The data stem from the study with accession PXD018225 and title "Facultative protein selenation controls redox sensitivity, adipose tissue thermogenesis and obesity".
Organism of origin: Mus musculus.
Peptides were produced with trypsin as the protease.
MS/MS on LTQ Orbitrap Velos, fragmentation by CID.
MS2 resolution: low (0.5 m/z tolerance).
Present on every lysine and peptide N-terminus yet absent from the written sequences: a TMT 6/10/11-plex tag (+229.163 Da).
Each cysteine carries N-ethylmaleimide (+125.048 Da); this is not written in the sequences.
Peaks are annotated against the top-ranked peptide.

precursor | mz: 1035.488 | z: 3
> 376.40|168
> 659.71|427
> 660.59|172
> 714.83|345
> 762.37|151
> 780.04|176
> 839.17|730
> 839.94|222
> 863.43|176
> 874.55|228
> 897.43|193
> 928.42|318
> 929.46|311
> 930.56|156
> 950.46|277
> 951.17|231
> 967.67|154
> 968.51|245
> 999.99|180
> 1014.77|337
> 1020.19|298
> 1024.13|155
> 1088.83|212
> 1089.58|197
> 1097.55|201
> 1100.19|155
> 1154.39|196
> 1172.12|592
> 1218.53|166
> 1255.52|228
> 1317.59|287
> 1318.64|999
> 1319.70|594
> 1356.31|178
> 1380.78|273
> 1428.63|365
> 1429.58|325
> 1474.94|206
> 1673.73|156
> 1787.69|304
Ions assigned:
376.40 y1
762.37 y4
1380.78 y8
839.17 y11 2+
874.55 y12 2+
1088.83 y16 2+
1154.39 y17 2+
928.42 b5
1428.63 b10
714.83 b10 2+
1172.12 b17 2+
1356.31 b20-H2O 2+
1429.58 b10 M+1
Best candidate: ECLPMPSMNAPAQYCNICSAK - 90%
Mods: only the fixed ones
Elemental formula: C128[13C]8H212N30[15N]2O40S5
Calculated monoisotopic mass: 3103.4351 Da
Explained intensity: 36%
Precursor neutral mass: 3103.442 Da
Residues the ladder does not order: E1-P4, P6-N9, P11-Q13, Y14-I17, C18-A20